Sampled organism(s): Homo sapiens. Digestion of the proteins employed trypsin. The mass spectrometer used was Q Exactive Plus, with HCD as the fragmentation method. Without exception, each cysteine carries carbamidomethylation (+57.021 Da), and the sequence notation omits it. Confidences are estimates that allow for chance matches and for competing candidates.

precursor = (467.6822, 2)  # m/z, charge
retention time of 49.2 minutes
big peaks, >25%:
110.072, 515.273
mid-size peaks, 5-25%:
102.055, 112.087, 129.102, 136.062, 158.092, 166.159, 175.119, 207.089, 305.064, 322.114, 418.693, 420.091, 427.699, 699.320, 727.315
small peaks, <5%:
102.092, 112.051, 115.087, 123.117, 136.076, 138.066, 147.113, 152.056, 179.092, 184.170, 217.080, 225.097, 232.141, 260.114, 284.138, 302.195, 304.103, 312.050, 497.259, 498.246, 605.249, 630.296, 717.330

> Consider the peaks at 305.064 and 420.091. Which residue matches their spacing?
The observed gap, 115.027, agrees with the residue mass of aspartate (D), 115.027.

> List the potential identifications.
HS[+79.9663]DPWGR
Certainty: 0.99
Could also be: none

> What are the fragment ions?
imm H at 110.072 | imm R-NH3 at 112.087 | y1-NH3 at 158.092 | y1 at 175.119 | b2-H3PO4 at 207.089 | y2 at 232.141 | int PW at 284.138 | b2 at 305.064 | b3-H3PO4 at 322.114 | prec-H3PO4++ at 418.693 | b3 at 420.091 | y4-H2O at 497.259 | y4-NH3 at 498.246 | y4 at 515.273 | b5-H3PO4 at 605.249 | y5 at 630.296 | y6-H3PO4 at 699.320

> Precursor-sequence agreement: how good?
Compared with the calculated m/z (467.6820), the error amounts to +0.4 ppm.